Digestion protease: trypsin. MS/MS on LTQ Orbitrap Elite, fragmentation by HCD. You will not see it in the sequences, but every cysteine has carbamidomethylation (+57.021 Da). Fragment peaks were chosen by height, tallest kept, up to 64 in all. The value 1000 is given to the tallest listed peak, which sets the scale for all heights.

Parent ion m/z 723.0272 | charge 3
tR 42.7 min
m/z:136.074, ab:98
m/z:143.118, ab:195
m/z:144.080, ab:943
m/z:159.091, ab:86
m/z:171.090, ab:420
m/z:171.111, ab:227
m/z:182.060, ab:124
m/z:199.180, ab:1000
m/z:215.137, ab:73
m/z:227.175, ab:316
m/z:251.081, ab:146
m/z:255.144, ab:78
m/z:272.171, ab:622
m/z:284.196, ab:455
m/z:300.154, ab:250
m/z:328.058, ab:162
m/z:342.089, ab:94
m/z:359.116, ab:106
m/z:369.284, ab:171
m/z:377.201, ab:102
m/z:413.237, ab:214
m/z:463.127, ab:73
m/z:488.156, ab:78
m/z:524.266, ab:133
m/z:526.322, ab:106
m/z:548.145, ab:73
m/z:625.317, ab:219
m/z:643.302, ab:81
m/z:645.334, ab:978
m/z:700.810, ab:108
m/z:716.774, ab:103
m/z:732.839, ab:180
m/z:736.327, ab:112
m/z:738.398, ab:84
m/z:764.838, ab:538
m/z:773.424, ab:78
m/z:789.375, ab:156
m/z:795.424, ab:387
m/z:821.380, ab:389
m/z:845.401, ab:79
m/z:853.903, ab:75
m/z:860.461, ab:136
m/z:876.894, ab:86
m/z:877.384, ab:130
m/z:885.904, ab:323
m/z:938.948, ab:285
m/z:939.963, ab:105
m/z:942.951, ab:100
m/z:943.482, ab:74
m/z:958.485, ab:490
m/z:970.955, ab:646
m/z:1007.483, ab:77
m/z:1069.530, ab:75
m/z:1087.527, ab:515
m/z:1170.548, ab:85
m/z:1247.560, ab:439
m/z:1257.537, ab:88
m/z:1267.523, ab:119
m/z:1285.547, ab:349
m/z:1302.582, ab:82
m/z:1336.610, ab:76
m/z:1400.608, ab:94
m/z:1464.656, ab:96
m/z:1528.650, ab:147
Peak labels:
| m/z | ion |
|---|---|
| 199.180 | a2+ |
| 645.334 | y5+ |
| 970.955 | y17++ |
| 272.171 | y2+ |
| 764.838 | y13++ |
| 284.196 | b3+ |
| 821.380 | y14++ |
| 885.904 | y15++ |
| 227.175 | b2+ |
| 938.948 | y17-CH4SO++ |
| 300.154 | int(GLE) |
| 171.111 | int(IG) |
| 413.237 | int(IGLE) |
| 143.118 | int(IG-CO) |
| 732.839 | y13-CH4SO++ |
| 789.375 | y14-CH4SO++ |
| 860.461 | y7+ |
| 877.384 | y15-NH3++ |
| 736.327 | y12++ |
| 700.810 | y11++ |
| 526.322 | b5+ |
| 359.116 | int(GADD) |
| 136.074 | immonium Y |
| 1400.608 | y11+ |
| 876.894 | y15-H2O++ |
| 1170.548 | y9+ |
| 643.302 | y10++ |
| 773.424 | y6+ |
| 255.144 | y2-NH3+ |
| 1336.610 | y11-CH4SO+ |
| 853.903 | y15-CH4SO++ |
Candidate: IIGLELGADDYM[Oxidation]SKPFEPR - very strong
Modified residues: oxidation on M12
Chemical formula: C97H151N23O31S
Calculated mass: 2166.0667 Da
Matched intensity: 57%
Backbone bonds with an ion: 13 of 18
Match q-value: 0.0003
Measured neutral mass: 2166.060 Da
Order taken from the database: Y11-M12, P15-E17, P18-R19